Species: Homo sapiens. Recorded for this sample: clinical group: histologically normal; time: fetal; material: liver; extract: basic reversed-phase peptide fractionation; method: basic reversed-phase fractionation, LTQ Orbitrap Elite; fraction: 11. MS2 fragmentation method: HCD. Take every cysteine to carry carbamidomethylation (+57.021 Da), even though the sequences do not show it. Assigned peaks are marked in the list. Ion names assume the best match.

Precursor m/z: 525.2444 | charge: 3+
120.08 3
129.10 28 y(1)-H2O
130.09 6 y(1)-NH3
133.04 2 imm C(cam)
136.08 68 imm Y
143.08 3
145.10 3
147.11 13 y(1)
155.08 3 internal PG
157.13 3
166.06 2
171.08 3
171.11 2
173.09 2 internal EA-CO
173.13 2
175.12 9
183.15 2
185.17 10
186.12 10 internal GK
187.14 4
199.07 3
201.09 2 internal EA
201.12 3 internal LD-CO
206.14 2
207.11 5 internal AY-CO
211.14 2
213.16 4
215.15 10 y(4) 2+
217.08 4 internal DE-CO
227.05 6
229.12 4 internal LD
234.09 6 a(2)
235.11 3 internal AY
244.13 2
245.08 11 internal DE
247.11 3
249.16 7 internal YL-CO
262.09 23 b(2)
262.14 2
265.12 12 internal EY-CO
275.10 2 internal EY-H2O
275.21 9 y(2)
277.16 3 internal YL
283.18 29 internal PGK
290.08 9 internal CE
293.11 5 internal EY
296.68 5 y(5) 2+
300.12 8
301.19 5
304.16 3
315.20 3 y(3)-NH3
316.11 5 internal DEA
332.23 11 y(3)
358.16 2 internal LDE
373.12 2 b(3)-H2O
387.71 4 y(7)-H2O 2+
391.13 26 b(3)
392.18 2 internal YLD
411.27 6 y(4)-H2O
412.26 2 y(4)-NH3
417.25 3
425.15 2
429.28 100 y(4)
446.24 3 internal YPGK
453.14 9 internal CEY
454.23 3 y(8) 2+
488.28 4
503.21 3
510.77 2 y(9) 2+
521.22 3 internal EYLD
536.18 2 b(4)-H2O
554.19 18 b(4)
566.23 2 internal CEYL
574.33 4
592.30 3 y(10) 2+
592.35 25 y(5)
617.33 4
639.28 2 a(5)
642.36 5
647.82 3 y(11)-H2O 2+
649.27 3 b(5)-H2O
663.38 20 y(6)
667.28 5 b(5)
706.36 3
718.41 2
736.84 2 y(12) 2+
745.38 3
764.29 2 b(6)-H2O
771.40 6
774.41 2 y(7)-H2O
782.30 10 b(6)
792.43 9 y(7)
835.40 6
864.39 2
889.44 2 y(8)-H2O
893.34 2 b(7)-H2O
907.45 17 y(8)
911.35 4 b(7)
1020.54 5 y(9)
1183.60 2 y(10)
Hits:
#1 TCEYLDEAYPGKK (secure, 99%)
Formula: C69H104N16O24S | Theoretical neutral mass: 1572.7130 Da | Bonds covered: 12 of 12 | Protein: Glutathione S-transferase omega-1 (GSTO1, P78417) | Taxon: Homo sapiens